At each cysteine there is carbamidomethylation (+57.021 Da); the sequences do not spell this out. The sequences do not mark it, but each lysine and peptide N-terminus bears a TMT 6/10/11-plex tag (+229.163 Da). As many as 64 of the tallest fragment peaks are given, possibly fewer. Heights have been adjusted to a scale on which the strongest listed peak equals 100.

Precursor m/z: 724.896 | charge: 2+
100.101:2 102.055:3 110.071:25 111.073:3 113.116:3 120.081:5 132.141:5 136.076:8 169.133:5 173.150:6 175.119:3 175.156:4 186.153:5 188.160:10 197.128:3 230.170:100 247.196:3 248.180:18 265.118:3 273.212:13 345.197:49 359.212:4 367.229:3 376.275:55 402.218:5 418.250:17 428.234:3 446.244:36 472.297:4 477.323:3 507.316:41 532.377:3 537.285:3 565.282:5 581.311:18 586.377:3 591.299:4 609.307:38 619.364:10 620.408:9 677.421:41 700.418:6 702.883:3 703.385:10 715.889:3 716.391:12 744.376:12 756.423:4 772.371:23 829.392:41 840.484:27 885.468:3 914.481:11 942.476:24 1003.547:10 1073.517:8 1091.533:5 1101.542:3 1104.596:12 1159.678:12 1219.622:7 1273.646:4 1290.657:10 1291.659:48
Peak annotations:
mz,ion
230.170,whole tag
376.275,y1
345.197,b1
829.392,b5
677.421,y4
507.316,y2
609.307,b3
446.244,b2
840.484,y5
942.476,b6
772.371,b4
581.311,a3
418.250,a2
744.376,a4
1104.596,y7
914.481,a6
1003.547,y6
1073.517,b7
136.076,Y immonium
591.299,b3-18
265.118,internal TY
428.234,b2-18
715.889,precursor-18^2+
Proposed peptide: DTYYGIMK
P(correct): 0.99
Mods: only the fixed ones
Elemental formula: C61[13C]8H107N11[15N]2O18S
Monoisotopic mass: 1447.7787 Da
Share of listed intensity explained: 67%
Backbone bonds with an ion: 7 of 7
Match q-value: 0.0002
Measured neutral mass: 1447.777 Da

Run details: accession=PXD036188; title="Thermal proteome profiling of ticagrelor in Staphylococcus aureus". Sampled organism(s): Staphylococcus aureus. Proteins were proteolysed with trypsin. Instrument for these spectra: Q Exactive.